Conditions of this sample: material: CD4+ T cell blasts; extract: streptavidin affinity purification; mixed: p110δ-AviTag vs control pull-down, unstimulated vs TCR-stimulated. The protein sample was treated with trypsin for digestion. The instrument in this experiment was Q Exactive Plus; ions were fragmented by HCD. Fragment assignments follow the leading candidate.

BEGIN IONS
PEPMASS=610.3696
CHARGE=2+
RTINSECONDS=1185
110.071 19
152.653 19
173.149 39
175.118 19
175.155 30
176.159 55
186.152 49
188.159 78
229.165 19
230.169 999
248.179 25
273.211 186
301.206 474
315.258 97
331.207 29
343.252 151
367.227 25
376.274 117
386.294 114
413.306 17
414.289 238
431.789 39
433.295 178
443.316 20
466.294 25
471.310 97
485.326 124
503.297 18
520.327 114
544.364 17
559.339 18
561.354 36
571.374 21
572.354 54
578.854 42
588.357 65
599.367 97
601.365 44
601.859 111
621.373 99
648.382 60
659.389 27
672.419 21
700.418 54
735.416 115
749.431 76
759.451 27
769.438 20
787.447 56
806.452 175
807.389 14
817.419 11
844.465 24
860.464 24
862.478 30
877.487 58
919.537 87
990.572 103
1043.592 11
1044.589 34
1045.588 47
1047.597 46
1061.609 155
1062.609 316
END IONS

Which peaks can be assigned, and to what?
376.274  y1 +K(tmt)
433.295  y2 +G
520.327  y3 +S
621.373  y4 +T
735.416  y5 +N
806.452  y6 +A
919.537  y7 +I
301.206  b1 +(tmt)-A
414.289  b2 +I
485.326  b3 +A
599.367  b4 +N
700.418  b5 +T
787.447  b6 +S
844.465  b7 +G
503.297  y3-NH3
769.438  b6-H2O
273.211  a1
386.294  a2
571.374  a4
672.419  a5
759.451  a6
601.365  p-H2O(2+)
601.859  p-NH3(2+)
230.169  intact tag

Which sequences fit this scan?
1) (tmt)-AIANTSGK(tmt), probability 99%

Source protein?
Interferon-induced very large GTPase 1 (Gvin1, Q80SU7), residues 1188 to 1195.

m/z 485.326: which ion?
You are looking at b3 at m/z 485.326, which corresponds to the first 3 residues (AIA), charge 1+.

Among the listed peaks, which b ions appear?
b1, b2, b3, b4, b5, b6 and b7.